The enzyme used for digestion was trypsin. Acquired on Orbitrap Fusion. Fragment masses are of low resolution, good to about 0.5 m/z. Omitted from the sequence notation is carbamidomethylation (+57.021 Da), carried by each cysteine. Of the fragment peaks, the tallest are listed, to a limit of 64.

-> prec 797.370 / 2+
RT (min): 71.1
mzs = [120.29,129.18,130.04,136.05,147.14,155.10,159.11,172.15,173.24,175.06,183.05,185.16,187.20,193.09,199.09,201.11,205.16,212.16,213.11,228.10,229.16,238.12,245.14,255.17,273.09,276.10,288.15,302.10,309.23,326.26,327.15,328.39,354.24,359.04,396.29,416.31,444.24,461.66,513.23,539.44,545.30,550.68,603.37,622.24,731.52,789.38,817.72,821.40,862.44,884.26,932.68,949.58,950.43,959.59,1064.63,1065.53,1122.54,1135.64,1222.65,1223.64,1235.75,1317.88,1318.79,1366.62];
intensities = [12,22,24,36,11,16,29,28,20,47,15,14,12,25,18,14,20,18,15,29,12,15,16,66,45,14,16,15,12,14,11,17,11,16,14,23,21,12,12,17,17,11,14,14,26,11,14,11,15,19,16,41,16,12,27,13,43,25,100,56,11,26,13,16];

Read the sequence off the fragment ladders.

Precursor m/z 797.370, charge 2+, neutral mass 1592.725 Da.

Starting from water plus a proton (19.018), the y series reads from the C-terminus:
y1 175.06: +156.04 = R
y2 288.15: +113.09 = L/I
y3 416.31: +128.16 = K/Q
y4 545.30: +128.99 = E
y5 731.52: +186.22 = W
y6 862.44: +130.92 = M
y7 949.58: +87.14 = S
y8 1064.63: +115.05 = D
y9 1135.64: +71.01 = A
y10 1222.65: +87.01 = S
How far from the last y ion to MH+? 371.08 = a stretch that the mass alone does not identify

b series, reading in from the N-terminus, initial value a proton (1.007):
b2 172.15: +171.14 = a gap, perhaps G + N
b3 273.09: +100.94 = T

Joining the ladders at b 273.09 and y 1222.65: 99.00 = V

These steps get as far as (171.14 Da)TVSADSMWE(K/Q)LR, leaving the gaps open. L = Leu or Ile.

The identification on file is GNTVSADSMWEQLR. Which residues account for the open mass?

Gap 171.14 -> GN (171.064)
Peptide mass: 1592.725 Da (calculated).

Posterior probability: 0.99
Explained peaks: 155.10 [b_2-NH3+], 159.11 [Imm-W], 172.15 [b_2+], 175.06 [y_1+], 245.14 [a_3+], 255.17 [b_3-H2O+], 273.09 [b_3+], 288.15 [y_2+], 354.24 [b_4-H2O+], 416.31 [y_3+], 513.23 [b_6-NH3+], 545.30 [y_4+], 731.52 [y_5+], 862.44 [y_6+], 949.58 [y_7+], 950.43 [y_7+ 13C], 1064.63 [y_8+], 1065.53 [y_8+ 13C], 1135.64 [y_9+], 1222.65 [y_10+], 1223.64 [y_10+ 13C]